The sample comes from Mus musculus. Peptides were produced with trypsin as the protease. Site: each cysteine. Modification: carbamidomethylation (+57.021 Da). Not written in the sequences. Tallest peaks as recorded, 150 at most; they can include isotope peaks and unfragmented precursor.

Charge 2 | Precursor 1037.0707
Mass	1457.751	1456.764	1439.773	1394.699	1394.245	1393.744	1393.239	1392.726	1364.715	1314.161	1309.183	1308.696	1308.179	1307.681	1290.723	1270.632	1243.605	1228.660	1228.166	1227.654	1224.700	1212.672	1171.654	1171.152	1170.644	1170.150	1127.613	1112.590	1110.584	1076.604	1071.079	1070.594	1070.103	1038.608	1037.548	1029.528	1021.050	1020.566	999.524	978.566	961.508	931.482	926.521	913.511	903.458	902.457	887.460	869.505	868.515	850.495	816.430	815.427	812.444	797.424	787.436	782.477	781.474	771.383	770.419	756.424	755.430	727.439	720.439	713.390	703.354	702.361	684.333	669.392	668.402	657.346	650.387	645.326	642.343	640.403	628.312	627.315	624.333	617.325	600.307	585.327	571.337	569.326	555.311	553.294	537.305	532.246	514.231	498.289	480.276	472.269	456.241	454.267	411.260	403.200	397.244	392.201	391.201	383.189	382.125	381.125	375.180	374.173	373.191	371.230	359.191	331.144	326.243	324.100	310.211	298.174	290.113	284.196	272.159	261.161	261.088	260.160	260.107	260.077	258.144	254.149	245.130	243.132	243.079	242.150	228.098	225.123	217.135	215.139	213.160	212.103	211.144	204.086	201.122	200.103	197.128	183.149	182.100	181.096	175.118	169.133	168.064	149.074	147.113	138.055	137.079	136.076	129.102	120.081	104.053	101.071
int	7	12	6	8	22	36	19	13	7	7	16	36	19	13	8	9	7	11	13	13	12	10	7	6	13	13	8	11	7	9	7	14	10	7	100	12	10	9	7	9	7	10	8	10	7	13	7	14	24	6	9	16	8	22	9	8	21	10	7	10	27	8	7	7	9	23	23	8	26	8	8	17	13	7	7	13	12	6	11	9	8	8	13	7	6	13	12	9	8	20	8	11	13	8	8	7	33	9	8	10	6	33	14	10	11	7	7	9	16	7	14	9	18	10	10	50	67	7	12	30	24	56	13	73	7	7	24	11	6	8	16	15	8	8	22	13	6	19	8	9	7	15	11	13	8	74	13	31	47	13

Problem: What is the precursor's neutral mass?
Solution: Mass (neutral) 2072.127 Da, computed as (m/z − 1.00728) × 2.

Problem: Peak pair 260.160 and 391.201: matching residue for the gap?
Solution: For a gap of 131.041, the match is methionine (M), with residue mass 131.040.

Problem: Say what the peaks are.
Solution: 260.160 is y2 +QL, 391.201 is y3 +M, 272.159 is b3 +GTL, 403.200 is b4 +M, 532.246 is b5 +E, 645.326 is b6 +L, 702.361 is b7 +G, 815.427 is b8 +I, 902.457 is b9 +S, 999.524 is b10 +P, 1112.590 is b11 +I, 1456.764 is b15, 242.150 is y2-H2O, 243.132 is y2-NH3, 373.191 is y3-H2O, 374.173 is y3-NH3, 254.149 is b3-H2O, 514.231 is b5-H2O, 627.315 is b6-H2O, 684.333 is b7-H2O, 797.424 is b8-H2O, 787.436 is a8, 258.144 is GIS internal, 284.196 is LGI internal, 298.174 is ISP internal, 310.211 is PIV internal, 359.191 is TSGL internal, 371.230 is LGIS internal, 397.244 is SPIV internal, 411.260 is ISPI internal, 498.289 is PIVTS internal, 555.311 is PIVTSG internal, 101.071 is imm. Q, 104.053 is imm. M, 261.161 is y2 M+1, 392.201 is y3 M+1, 628.312 is b6-H2O M+1, 816.430 is b8 M+1, 903.458 is b9 M+1

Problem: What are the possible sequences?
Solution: GTLMELGISPIVTSGLIMQL (prob. 99%)

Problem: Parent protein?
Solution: Protein transport protein Sec61 subunit alpha isoform 2 (Sec61a2, Q9JLR1), residues 74 to 93 (shared; other genes: 1).